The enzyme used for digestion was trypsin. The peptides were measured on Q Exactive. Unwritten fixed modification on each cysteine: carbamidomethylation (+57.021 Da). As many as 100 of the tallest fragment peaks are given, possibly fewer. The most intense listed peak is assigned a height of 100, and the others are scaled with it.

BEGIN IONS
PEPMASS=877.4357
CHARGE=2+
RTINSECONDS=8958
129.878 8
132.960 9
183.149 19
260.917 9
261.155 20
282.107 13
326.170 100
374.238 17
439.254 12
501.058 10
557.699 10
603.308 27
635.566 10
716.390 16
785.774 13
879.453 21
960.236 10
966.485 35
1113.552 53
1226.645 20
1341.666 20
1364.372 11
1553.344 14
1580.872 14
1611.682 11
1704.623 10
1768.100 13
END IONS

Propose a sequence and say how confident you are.
DSPLDIFSYLNDIGGK [0.99]

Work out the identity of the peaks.
| m/z | ion |
|---|---|
| 326.170 | internal-PLD |
| 1113.552 | y10 |
| 966.485 | y9 |
| 603.308 | y6 |
| 879.453 | y8 |
| 1341.666 | y12 |
| 1226.645 | y11 |
| 261.155 | y3 |
| 374.238 | y4 |
| 716.390 | y7 |
| 282.107 | b3-H2O |
| 439.254 | internal-PLDI |